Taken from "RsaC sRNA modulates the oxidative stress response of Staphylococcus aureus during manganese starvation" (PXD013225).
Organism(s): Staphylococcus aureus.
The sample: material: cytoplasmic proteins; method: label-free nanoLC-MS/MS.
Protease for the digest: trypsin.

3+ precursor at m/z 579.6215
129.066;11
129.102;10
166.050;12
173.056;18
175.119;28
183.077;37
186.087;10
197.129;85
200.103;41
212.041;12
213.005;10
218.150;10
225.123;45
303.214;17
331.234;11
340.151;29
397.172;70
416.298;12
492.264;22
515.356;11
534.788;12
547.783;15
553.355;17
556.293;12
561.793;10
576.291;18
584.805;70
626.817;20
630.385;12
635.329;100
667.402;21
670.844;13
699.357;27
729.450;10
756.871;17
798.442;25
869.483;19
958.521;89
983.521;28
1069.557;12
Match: [-17.0265]-QIDGATGQNAMNHIKR (prob. 99%)
Theoretical neutral mass: 1735.8424 Da; Precursor error: +0.2 ppm; Backbone bonds with an ion: 14 of 15; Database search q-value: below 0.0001; Measured neutral mass: 1735.843 Da; Order not shown by the fragments: Q1-I2
Assignments:
129.066;11 <int(GA)>
129.102;10 <?>
166.050;12 <?>
173.056;18 <int(DG)>
175.119;28 <y1>
183.077;37 <?>
186.087;10 <int(GQ)>
197.129;85 <a2>
200.103;41 <?>
212.041;12 <?>
213.005;10 <?>
218.150;10 <?>
225.123;45 <b2>
303.214;17 <y2>
331.234;11 <?>
340.151;29 <b3>
397.172;70 <b4>
416.298;12 <y3>
492.264;22 <y8 2+>
515.356;11 <?>
534.788;12 <?>
547.783;15 <y9-NH3 2+>
553.355;17 <y4>
556.293;12 <y9 2+>
561.793;10 <?>
576.291;18 <y10-NH3 2+>
584.805;70 <y10 2+>
626.817;20 <y11-NH3 2+>
630.385;12 <?>
635.329;100 <y11 2+>
667.402;21 <y5>
670.844;13 <y12 2+>
699.357;27 <y13 2+>
729.450;10 <?>
756.871;17 <y14 2+>
798.442;25 <y6>
869.483;19 <y7>
958.521;89 <?>
983.521;28 <y8>
1069.557;12 <?>